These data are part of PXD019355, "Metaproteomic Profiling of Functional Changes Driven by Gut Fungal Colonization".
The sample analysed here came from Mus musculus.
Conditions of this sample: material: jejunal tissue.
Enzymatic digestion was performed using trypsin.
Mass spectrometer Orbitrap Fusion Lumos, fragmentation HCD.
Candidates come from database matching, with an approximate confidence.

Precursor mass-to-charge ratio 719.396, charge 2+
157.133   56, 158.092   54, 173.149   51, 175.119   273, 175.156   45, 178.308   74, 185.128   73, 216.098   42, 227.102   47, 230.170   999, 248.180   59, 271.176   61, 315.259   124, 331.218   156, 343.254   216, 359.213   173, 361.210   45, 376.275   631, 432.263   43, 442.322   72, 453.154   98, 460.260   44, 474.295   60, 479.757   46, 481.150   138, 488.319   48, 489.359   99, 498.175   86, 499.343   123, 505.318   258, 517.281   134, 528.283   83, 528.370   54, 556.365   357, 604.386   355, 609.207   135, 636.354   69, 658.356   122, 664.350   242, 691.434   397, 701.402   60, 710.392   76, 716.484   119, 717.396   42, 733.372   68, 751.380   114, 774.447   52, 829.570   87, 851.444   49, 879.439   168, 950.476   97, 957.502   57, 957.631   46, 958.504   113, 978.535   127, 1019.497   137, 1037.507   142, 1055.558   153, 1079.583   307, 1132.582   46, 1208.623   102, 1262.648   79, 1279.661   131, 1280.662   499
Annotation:
175.119	y1
488.319	y4
774.447	y7
978.535	y9
1079.583	y10
359.213	b1
460.260	b2
517.281	b3
664.350	b4
751.380	b5
879.439	b6
950.476	b7
1037.507	b8
158.092	y1-NH3
271.176	y2-NH3
733.372	b5-H2O
1019.497	b8-H2O
1132.582	b9-H2O
331.218	a1
432.263	a2
636.354	a4
851.444	a6
710.392	prec-H2O++
230.170	whole tag
Interpretation: (tmt)-ETGFSQASLLR - 99%
Monoisotopic mass: 1436.7826 Da
Bonds covered: 9 of 10
Source protein: Calcineurin B homologous protein 2 (Chp2, Q9D869)
Protein positions: 20-30
Species: Mus musculus
Neutral mass: 1436.777 Da